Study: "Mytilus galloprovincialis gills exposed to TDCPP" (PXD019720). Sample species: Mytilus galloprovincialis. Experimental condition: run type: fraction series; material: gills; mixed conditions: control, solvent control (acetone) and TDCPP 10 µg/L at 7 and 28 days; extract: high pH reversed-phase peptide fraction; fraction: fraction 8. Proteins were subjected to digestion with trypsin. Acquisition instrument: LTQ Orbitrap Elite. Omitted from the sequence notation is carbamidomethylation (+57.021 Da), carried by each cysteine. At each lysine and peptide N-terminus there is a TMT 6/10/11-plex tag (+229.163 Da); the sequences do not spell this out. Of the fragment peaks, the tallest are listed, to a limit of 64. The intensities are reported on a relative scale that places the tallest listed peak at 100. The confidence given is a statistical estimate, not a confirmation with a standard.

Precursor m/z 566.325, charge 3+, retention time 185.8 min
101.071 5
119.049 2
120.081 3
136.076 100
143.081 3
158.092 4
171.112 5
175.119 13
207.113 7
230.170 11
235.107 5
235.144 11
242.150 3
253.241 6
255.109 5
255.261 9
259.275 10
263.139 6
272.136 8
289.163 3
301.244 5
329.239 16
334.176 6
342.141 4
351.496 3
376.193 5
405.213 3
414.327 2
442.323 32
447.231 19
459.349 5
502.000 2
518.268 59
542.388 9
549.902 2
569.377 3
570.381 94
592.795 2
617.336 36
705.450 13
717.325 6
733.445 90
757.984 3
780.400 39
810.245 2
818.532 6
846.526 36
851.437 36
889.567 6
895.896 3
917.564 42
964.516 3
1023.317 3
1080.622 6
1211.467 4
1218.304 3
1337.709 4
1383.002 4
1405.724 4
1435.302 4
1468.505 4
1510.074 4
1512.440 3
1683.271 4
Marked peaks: 175.119 [y(1)], 289.163 [y(2)], 376.193 [y(3)], 447.231 [y(4)], 518.268 [y(5)], 617.336 [y(6)], 780.400 [y(7)], 851.437 [y(8)], 964.516 [y(9)], 329.239 [b(1)], 442.323 [b(2)], 570.381 [b(3)], 733.445 [b(4)], 846.526 [b(5)], 917.564 [b(6)], 1080.622 [b(7)], 158.092 [y(1)-NH3], 272.136 [y(2)-NH3], 301.244 [a(1)], 414.327 [a(2)], 542.388 [a(3)], 705.450 [a(4)], 818.532 [a(5)], 889.567 [a(6)], 143.081 [int AA], 171.112 [int VA], 207.113 [int AY-CO], 235.107 [int AY], 235.144 [int YV-CO], 242.150 [int IQ], 263.139 [int YV], 334.176 [int AYV], 405.213 [int IQY], 101.071 [Q immonium], 136.076 [Y immonium], 230.170 [whole tag]
Sequence: VIQYLAYVAASNR - firm, 99%
Calculated mass: 1695.9511 Da
Intensity explained: 87%
Bonds covered: 12 of 12
Source protein: Myosin heavy chain (MGAL_10B091605, A0A8B6F4D6)
Observed mass: 1695.953 Da
Order not shown by the fragments: none